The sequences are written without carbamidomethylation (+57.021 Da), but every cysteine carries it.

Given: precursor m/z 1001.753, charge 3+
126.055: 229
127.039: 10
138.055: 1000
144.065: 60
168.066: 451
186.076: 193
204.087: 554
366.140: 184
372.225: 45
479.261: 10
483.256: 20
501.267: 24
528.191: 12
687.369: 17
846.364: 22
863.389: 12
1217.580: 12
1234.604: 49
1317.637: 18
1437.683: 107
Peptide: FANNTSVEPQK, glycosylated (about 1769 Da of glycan, composition uncertain)
ID confidence: probable, 90%
Interpreted peaks:
372.23: y3
501.27: y4
687.37: y6
863.39: b8
483.26: y4-H2O
846.36: b8-NH3
138.06: ox HexNAc fragment
144.07: ox HexNAc fragment
168.07: ox HexNAc-2H2O
186.08: ox HexNAc-H2O
204.09: ox HexNAc
366.14: ox HexHexNAc
528.19: ox Hex2HexNAc
1234.60: Y0
1437.68: Y1

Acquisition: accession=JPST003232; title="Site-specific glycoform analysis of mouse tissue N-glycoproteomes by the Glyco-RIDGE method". Taxonomy: Mus musculus. Sample details: material: pancreas. The protein sample was treated with trypsin for digestion. The data come from LTQ Orbitrap Velos.